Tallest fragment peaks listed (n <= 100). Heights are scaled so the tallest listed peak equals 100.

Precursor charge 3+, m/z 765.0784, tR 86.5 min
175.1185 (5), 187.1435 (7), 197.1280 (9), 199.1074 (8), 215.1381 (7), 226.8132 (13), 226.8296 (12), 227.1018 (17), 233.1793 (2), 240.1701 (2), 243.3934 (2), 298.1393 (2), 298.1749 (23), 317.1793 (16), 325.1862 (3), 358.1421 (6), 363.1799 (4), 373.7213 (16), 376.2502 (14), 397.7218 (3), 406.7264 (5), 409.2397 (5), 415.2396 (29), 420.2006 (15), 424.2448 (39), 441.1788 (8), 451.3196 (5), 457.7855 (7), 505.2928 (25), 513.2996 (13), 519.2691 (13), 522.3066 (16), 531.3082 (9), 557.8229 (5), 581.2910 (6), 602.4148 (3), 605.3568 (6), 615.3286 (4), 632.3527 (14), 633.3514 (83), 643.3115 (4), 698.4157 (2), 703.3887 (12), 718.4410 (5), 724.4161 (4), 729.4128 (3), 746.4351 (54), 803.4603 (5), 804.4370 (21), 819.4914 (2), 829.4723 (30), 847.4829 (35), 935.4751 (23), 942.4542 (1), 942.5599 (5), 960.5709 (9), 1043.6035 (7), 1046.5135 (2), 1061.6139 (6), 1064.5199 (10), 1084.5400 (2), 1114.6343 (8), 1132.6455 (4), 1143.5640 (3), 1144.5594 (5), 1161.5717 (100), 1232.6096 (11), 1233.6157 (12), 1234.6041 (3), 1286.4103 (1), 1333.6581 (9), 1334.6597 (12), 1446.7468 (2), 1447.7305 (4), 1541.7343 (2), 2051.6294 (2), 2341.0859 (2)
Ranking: {"(tmtpro)-AQ(deam)QLTLTAPEMTALVGGMR": "secure, 98%"}
Precursor mass error: -0.4 ppm | Matched intensity: 70% | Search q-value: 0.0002 | Precursor neutral mass: 2292.213 Da | Order not fixed by the main ion series: G17-M18
Peak assignments: 1161.5717: y11, 633.3514: b3, 746.4351: b4, 847.4829: b5, 829.4723: b5-H2O, 505.2928: b2, 935.4751: y9, 804.4370: y8, 227.1018: int. PE, 420.2006: y4, 632.3527: y6, 376.2502: b1, 519.2691: y5, 1334.6597: y13 iso1, 703.3887: y7, 1233.6157: y12 iso1, 1232.6096: y12, 1064.5199: y10, 197.1280: int. LT-H2O, 1333.6581: y13, 960.5709: b6, 1114.6343: b8-H2O, 199.1074: int. PE-CO, 1043.6035: b7-H2O, 187.1435: int. LT-CO, 215.1381: int. LT, 581.2910: y11^2+, 358.1421: int. PEM, 1061.6139: b7, 605.3568: a3, 175.1185: y1, 942.5599: b6-H2O, 718.4410: a4, 1132.6455: b8, 615.3286: y6-NH3, 643.3115: int. PEMTAL, 363.1799: y3, 1143.5640: y11-H2O, 729.4128: b4-NH3, 819.4914: a5, 1046.5135: y10-H2O, 298.1393: int. APE, 1446.7468: y14

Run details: Peptides were generated by digestion with trypsin. The peptides were measured on Orbitrap Fusion Lumos.